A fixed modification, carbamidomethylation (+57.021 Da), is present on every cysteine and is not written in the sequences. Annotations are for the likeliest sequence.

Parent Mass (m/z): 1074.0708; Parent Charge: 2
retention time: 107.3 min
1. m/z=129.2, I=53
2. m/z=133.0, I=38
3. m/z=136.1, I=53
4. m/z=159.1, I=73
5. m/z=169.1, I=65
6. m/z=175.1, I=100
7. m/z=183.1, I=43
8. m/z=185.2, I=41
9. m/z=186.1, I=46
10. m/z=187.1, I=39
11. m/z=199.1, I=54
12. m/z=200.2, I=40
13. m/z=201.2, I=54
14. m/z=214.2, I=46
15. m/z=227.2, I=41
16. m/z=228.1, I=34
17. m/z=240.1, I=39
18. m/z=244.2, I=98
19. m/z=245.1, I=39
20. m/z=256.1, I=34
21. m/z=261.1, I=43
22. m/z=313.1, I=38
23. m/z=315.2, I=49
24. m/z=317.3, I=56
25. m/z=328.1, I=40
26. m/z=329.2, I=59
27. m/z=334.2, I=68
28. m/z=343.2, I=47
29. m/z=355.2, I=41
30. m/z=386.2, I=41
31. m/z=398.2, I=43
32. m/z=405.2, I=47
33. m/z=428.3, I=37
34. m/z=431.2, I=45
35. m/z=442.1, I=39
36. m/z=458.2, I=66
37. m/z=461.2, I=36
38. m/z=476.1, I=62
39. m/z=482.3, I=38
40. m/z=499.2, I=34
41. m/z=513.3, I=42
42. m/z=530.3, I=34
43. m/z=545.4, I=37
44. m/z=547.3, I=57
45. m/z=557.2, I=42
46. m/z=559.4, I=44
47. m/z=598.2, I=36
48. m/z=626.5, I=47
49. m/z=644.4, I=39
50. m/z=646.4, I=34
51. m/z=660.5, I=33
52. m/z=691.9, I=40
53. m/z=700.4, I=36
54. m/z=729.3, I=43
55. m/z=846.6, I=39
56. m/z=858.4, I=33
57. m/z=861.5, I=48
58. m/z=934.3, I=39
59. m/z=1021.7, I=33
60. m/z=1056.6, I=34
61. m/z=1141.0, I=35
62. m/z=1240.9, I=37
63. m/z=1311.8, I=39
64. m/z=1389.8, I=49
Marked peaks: 175.1 (y1 +R) | 317.3 (y3 +AA) | 559.4 (y5 +LE) | 644.4 (y12++) | 334.2 (b3 +AFD) | 405.2 (b4 +A) | 476.1 (b5 +A) | 547.3 (b6 +A) | 201.2 (b2-H2O) | 458.2 (b5-H2O)
ID: AFDAAAIVTSEQLTAVLEAAR (prob. 0.99)
Mods: none
Calculated mass: 2146.1270 Da
Precursor mass error: +0.0 ppm
Share of listed intensity explained: 20%
Bond coverage: 8 of 20
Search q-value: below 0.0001
Source protein: Nitroreductase family protein (MSMEG_6258, A0R5N9)
Position in protein: 28-48
Species: Mycolicibacterium smegmatis
Measured neutral mass: 2146.127 Da
Stretches of unproven order: A1-D3, I7-T9, S10-V16, L17-E18

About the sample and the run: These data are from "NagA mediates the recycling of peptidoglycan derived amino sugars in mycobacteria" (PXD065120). Taxonomy: Mycolicibacterium smegmatis. Sample details: material: whole cells; medium: Middlebrook 7H9; time: mid-exponential phase (OD600 0.8); genotype: wild type. Proteolysis: trypsin. Acquisition instrument: Orbitrap Fusion. Fragments were measured at unit resolution, so match them within 0.5 m/z.